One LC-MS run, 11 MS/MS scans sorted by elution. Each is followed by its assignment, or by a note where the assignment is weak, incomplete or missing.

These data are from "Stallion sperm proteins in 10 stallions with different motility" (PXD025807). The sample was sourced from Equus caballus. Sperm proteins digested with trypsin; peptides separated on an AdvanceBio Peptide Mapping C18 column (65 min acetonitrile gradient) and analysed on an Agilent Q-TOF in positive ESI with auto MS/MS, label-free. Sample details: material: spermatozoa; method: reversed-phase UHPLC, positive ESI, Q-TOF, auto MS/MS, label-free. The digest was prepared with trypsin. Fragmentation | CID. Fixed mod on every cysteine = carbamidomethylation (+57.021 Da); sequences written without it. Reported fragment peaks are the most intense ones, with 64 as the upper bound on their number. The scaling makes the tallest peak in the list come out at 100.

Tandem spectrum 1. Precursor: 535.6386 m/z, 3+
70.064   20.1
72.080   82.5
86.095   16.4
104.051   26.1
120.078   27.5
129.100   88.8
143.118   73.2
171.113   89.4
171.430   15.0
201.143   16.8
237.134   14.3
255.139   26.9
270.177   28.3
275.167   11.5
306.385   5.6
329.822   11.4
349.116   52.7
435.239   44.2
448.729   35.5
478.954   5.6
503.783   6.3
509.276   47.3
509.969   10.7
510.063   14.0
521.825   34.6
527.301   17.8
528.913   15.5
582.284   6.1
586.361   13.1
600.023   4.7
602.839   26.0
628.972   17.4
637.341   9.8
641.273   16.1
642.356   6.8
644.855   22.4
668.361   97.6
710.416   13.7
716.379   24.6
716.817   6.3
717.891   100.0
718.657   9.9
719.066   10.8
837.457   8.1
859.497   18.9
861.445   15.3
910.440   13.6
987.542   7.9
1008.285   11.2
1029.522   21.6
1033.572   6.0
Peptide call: GLVMAKPGTIQPHQK - strong, 90%
Peaks accounted for: immonium P (70.06), immonium V (72.08), immonium L/I (86.10), immonium M (104.05), y1-18 (129.10), a2 (143.12), b2 (171.11), y4^2+ (255.14), b3 (270.18), y2 (275.17), y4 (509.28), y11^2+ (602.84), y5 (637.34), y12^2+ (668.36), y13^2+ (717.89), b9-18 (837.46), y9-18 (987.54)

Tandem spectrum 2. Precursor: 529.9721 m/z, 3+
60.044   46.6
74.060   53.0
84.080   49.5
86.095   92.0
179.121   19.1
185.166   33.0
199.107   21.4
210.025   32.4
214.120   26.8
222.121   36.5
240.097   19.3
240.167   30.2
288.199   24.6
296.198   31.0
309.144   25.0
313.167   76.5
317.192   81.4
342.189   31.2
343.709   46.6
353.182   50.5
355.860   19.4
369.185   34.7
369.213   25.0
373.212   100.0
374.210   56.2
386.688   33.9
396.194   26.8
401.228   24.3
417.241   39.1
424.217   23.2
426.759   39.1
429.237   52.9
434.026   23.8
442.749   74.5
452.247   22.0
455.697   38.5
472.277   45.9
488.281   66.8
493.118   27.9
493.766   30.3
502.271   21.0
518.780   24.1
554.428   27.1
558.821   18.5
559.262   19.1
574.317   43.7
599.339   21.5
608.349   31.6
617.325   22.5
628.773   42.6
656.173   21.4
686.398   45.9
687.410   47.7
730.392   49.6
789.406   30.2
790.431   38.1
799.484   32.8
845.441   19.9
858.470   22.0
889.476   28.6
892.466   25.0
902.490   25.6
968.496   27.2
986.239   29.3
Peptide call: KKNTSTELTIVPEK - very strong, 98%
Peaks accounted for: immonium S (60.04), y1^2+ (74.06), immonium K-17 (84.08), immonium L/I (86.10), b2-17 (240.17), y6^2+ (343.71), y3 (373.21), b7-17^2+ (386.69), b8-18^2+ (442.75), y4 (472.28), b9-17^2+ (493.77), b9^2+ (502.27), b10^2+ (558.82), b11-18^2+ (599.34), b11^2+ (608.35), y6 (686.40), y13^2+ (730.39), b7 (789.41), y7 (799.48), b8 (902.49)

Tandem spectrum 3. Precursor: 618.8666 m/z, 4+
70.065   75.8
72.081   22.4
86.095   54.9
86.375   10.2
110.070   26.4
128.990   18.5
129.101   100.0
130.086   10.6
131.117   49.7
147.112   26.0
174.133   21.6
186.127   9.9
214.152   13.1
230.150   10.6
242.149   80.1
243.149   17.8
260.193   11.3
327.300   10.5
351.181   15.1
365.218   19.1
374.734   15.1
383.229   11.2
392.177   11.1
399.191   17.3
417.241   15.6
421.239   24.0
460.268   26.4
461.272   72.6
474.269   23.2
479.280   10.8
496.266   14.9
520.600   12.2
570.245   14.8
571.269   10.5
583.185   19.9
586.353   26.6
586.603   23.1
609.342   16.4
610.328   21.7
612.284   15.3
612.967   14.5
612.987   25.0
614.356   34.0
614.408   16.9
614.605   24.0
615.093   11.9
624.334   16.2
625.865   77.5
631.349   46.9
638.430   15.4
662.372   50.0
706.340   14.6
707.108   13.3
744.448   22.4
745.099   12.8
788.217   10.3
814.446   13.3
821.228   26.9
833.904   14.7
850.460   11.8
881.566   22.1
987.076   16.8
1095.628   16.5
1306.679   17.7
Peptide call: IQIVKPTVDTKPPVAHTHHILK - strong, 90%
Peaks accounted for: immonium P (70.07), immonium V (72.08), immonium L/I (86.10), immonium H (110.07), y1-18 (129.10), y1-17 (130.09), y1 (147.11), a2 (214.15), b2 (242.15), y2 (260.19), PPVA internal (365.22), y6^2+ (374.73), y11^3+ (417.24), b17^3+ (609.34), precursor-18^4+ (614.36), precursor-17^4+ (614.61), y20^3+ (744.45), b10 (1095.63)

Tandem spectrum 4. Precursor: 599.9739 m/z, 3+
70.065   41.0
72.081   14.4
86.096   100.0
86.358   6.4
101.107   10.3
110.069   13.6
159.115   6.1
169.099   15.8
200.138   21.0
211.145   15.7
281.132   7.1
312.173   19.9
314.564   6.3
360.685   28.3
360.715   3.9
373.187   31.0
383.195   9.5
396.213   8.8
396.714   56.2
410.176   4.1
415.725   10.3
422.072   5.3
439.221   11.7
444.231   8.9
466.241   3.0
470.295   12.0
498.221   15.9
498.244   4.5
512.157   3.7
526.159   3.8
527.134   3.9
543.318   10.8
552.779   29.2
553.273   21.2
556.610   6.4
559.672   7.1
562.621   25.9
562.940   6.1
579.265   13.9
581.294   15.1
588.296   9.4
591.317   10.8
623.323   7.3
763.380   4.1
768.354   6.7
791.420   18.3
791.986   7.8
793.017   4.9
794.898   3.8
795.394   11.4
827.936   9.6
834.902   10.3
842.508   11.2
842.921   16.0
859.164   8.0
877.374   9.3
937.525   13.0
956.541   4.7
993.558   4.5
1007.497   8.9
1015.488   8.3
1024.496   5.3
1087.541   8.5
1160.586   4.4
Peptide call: IPAQIDHTMPAPVDHR - strong, 90%
Peaks accounted for: immonium P (70.07), immonium V (72.08), immonium L/I (86.10), immonium H (110.07), b2 (211.15), y2 (312.17), APVD internal (383.20), y7^2+ (396.21), y3-17 (410.18), b10^2+ (552.78), b11^2+ (588.30), y5 (623.32), y7 (791.42), y15^2+ (842.92), b9 (1007.50), b10-17 (1087.54)

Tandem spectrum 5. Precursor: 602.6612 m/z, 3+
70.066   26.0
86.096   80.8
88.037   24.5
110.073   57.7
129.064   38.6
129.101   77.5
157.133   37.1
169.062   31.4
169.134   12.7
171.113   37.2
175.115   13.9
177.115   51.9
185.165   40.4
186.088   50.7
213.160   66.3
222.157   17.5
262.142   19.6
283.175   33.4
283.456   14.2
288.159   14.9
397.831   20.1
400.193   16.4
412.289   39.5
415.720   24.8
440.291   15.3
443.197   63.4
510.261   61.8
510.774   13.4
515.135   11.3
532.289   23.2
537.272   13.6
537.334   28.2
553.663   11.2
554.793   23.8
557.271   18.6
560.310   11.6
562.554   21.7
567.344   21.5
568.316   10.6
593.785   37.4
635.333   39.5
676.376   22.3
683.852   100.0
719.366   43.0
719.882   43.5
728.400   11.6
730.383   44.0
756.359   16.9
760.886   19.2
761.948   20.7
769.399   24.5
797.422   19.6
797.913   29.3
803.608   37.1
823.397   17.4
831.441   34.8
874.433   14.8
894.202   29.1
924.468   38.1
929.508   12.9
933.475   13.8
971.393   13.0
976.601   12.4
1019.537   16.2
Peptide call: LVGVAPGPVGEPVESDKR - strong, 90%
Peaks accounted for: immonium P (70.07), immonium L/I (86.10), a2 (185.17), b2 (213.16), a5 (412.29), y7^2+ (415.72), b5 (440.29), b6 (537.33), y12^2+ (635.33), y13^2+ (683.85), y14^2+ (719.37), y16^2+ (797.42)

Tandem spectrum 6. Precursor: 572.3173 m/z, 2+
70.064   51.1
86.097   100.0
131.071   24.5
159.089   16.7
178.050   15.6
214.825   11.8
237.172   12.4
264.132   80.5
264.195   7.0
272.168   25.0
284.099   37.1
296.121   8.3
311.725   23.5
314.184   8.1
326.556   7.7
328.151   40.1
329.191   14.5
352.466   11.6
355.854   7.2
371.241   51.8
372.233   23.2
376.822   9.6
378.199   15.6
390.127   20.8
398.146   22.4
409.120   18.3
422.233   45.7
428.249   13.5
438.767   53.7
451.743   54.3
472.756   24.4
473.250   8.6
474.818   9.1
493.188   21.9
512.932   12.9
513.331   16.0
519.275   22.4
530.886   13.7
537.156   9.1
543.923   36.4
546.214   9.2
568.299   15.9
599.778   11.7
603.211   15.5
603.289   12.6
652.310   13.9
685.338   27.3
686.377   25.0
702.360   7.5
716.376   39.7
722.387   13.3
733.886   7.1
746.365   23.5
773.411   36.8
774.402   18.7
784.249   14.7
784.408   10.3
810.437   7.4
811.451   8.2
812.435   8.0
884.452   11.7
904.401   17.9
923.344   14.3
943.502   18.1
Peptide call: ISGLGLTPEEK - very weak, 35%
Peaks accounted for: immonium P (70.06), immonium L/I (86.10), y7-18^2+ (378.20), b5 (428.25), y5 (603.29), y6 (716.38), y7 (773.41), y9 (943.50)

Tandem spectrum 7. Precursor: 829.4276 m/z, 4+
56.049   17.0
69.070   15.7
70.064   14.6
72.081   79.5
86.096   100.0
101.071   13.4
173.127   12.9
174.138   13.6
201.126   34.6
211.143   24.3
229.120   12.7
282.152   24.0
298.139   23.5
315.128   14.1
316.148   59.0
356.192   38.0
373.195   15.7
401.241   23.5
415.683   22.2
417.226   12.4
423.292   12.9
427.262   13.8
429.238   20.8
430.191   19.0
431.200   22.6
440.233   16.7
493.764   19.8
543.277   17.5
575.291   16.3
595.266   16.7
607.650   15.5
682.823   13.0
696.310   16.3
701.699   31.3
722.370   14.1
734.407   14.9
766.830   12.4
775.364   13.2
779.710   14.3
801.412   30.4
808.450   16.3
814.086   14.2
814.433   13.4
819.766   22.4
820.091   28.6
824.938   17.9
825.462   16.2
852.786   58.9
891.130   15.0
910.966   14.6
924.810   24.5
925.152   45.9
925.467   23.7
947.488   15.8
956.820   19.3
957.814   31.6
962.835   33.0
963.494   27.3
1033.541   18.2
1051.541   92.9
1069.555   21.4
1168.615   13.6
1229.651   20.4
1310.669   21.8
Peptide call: ISDINSEVQQVPLAESLKPEYREDIQASR - strong, 90%
Peaks accounted for: immonium P (70.06), immonium V (72.08), immonium L/I (86.10), immonium Q (101.07), a2 (173.13), b2 (201.13), PL internal (211.14), DI internal (229.12), b3-18 (298.14), b3 (316.15), VQQ internal (356.19), a4 (401.24), b4 (429.24), b5 (543.28), y15^3+ (607.65), y19^3+ (734.41), y21^3+ (819.77), precursor-18^4+ (824.94), y22^3+ (852.79), y15^2+ (910.97), y24^3+ (924.81), y24^3+ iso1 (925.15), y25^3+ (962.84), y18^2+ (1051.54), b12 (1310.67)

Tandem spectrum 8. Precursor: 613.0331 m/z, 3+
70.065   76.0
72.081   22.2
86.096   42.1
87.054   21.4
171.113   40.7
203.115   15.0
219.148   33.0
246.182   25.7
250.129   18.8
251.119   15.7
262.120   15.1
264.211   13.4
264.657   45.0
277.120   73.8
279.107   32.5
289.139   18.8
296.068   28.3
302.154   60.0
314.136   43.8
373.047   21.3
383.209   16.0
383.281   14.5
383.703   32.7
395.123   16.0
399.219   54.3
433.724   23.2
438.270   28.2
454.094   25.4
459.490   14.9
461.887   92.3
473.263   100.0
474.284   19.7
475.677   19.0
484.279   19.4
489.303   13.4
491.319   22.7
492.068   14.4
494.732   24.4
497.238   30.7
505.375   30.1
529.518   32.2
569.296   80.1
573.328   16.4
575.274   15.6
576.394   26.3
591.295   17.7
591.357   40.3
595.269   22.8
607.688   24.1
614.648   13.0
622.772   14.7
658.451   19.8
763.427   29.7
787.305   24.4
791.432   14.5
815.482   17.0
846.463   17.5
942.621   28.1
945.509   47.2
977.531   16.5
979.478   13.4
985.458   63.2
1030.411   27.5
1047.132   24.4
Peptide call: unidentified

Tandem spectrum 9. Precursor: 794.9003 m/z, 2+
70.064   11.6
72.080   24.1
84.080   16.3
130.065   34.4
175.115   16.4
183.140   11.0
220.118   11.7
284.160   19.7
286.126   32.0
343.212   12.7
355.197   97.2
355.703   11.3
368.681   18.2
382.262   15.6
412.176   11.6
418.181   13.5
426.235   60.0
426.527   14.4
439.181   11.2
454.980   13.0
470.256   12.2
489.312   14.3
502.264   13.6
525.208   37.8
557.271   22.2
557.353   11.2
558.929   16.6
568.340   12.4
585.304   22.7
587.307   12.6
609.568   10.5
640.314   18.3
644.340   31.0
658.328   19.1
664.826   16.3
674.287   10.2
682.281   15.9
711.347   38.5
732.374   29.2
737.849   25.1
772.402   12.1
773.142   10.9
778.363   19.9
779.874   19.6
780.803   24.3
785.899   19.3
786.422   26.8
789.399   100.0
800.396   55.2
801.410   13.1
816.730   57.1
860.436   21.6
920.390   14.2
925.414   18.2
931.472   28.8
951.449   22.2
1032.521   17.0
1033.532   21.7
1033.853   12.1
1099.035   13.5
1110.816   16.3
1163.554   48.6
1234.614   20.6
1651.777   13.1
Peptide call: [+42.0106]-AAVAAMTAAGFGGAGPAR - very strong, 99%
Peaks accounted for: immonium P (70.06), immonium V (72.08), b3 (284.16), y3 (343.21), b4 (355.20), b5 (426.24), b6 (557.27), y7 (585.30), b7-18 (640.31), b7 (658.33), b8-18 (711.35), y8 (732.37), a9 (772.40), precursor-18^2+ (785.90), y9 (789.40), b9 (800.40), y10 (860.44), y11 (931.47), y12 (1032.52), y12 iso1 (1033.53), y13 (1163.55), y14 (1234.61)

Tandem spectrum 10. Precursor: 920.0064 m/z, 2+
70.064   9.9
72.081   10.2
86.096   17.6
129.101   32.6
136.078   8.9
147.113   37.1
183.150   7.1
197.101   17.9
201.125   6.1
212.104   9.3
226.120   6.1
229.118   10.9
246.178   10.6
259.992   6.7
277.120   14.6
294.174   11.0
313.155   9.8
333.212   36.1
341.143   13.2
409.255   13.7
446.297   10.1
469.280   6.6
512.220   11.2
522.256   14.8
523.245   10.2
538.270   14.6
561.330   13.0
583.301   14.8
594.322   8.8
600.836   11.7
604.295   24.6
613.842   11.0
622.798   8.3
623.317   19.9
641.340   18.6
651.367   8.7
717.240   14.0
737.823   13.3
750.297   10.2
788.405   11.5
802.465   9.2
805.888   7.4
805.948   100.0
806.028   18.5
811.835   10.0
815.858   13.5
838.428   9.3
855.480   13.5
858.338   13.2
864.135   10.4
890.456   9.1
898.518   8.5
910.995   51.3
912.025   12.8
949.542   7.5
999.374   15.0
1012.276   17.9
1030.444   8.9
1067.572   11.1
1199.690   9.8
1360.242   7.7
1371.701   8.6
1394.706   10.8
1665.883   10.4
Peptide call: EVPNTVHLFQLDISVK - very strong, 99%
Peaks accounted for: immonium P (70.06), immonium V (72.08), immonium L/I (86.10), y1-18 (129.10), y1 (147.11), a2 (201.13), PN internal (212.10), b2 (229.12), y2 (246.18), y3 (333.21), y4 (446.30), b5-18 (523.25), y5 (561.33), b10^2+ (583.30), b14-18^2+ (788.41), y7 (802.47), y14^2+ (805.95), b15-17^2+ (838.43), y15^2+ (855.48), precursor-18^2+ (911.00), y8 (949.54), y10 (1199.69)

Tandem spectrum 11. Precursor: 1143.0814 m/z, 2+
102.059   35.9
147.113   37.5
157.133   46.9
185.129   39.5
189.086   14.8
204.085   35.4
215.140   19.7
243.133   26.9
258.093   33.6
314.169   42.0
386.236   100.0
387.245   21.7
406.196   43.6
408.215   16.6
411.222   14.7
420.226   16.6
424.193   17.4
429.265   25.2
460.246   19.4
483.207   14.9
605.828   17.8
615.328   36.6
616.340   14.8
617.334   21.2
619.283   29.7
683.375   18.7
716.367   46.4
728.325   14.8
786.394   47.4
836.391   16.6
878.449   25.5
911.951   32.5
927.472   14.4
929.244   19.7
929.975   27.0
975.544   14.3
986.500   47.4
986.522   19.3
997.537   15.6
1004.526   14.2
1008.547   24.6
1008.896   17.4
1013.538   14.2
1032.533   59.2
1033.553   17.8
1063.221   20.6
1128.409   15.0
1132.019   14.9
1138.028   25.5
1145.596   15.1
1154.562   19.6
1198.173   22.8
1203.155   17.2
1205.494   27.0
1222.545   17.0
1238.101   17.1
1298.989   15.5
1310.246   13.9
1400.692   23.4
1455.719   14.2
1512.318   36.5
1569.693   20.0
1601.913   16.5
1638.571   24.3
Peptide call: LAELPCLEDLVFVGNPLEEK - strong, 90%
Peaks accounted for: y1 (147.11), a2 (157.13), b2 (185.13), b3 (314.17), AELP internal (411.22), y5 (615.33), PCLEDL internal (728.33), y7 (786.39), y16^2+ (929.98), y17^2+ (986.50), y9 (1032.53), b10 (1154.56), b12 (1400.69)